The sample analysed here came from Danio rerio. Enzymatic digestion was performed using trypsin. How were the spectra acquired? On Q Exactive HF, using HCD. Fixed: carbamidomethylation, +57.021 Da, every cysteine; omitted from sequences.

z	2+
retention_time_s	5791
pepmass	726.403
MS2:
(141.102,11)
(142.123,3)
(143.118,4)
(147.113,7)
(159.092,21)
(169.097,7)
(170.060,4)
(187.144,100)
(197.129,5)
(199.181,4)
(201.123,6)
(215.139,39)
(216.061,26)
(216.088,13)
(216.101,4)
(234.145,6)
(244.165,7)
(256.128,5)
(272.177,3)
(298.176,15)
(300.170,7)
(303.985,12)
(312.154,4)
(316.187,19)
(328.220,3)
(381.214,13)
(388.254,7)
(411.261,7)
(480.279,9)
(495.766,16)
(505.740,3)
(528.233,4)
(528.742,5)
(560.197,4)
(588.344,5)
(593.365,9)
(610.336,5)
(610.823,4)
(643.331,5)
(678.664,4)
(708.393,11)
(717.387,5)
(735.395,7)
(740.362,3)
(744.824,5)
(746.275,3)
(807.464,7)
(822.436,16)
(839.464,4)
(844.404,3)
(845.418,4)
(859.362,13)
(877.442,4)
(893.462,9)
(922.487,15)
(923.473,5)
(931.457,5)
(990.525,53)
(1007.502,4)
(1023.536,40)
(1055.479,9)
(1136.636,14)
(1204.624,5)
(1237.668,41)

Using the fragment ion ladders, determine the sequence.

The precursor at m/z 726.403, charge 2+, has a neutral mass of 1450.791 Da.

y series read C-terminus first; origin at water plus a proton (19.018):
y1 147.113: +128.095 = K
y2 234.145: +87.032 = S
y3 381.214: +147.069 = F
y4 480.279: +99.065 = V
y5 593.365: +113.086 = L/I
y6 708.393: +115.028 = D
y7 807.464: +99.071 = V
y8 922.487: +115.023 = D
y9 1023.536: +101.049 = T
y11 1237.668: +214.132 = a gap (could be L/I + T, in either order)
MH+ exceeds the last y ion by 214.13, corresponding to a gap (could be L/I + T, in either order)

The b series is read from the N-terminus and starts from a proton (1.007):
b2 215.139: +214.132 = a gap (could be L/I + T, in either order)
b3 316.187: +101.048 = T

The complement of y 1023.536 lies 113.08 from b 316.187: L/I

That gives {214.132}TLTDVDLVFSK; these steps do not settle the rest. L stands for leucine or isoleucine, which have the same mass.

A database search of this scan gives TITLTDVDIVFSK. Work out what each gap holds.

TI weighs 214.132, for the gap of 214.132.
Peptide mass: 1450.792 Da (calculated).

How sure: secure
Interpreted peaks: 147.113 y1; 187.144 a2; 197.129 b2-H2O; 215.139 b2; 234.145 y2; 298.176 b3-H2O; 316.187 b3; 381.214 y3; 411.261 b4-H2O; 480.279 y4; 593.365 y5; 610.336 y11-H2O++; 610.823 y11-NH3++; 708.393 y6; 807.464 y7; 922.487 y8; 1023.536 y9; 1237.668 y11